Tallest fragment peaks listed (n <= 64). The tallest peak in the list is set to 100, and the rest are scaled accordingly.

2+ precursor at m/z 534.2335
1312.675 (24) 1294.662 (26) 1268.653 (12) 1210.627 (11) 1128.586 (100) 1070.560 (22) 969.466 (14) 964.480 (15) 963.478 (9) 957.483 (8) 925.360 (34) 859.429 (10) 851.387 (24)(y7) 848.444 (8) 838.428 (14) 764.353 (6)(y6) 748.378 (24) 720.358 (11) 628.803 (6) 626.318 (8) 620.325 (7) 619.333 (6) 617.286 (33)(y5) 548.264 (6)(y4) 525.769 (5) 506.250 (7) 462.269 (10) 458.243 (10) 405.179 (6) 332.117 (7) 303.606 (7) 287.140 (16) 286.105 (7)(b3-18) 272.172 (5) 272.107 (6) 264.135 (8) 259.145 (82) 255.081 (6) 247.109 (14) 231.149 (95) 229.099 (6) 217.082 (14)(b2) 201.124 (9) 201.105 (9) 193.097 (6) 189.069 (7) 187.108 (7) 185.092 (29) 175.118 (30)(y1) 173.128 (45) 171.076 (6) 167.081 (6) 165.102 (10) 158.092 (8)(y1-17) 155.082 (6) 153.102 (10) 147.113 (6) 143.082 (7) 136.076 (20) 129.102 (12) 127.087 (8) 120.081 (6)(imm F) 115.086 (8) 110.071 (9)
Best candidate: TDSFS[Dehydrated]C[Carbamidomethyl]NVR
Chance of being right: 0.40
Measured neutral mass: 1066.452 Da

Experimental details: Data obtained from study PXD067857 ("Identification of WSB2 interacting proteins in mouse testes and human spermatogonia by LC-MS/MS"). Organisms in this study: Homo sapiens and Mus musculus. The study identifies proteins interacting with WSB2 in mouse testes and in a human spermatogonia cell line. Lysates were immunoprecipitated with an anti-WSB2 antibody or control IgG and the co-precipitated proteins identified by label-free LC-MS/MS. Sample details: material: testis lysate; treatment: anti-WSB2 pull-down. The enzyme used for digestion was trypsin. The spectra were recorded on Orbitrap Fusion Lumos. The peak lists were processed by MaxQuant, which moves fragments of known charge to their 1+ m/z.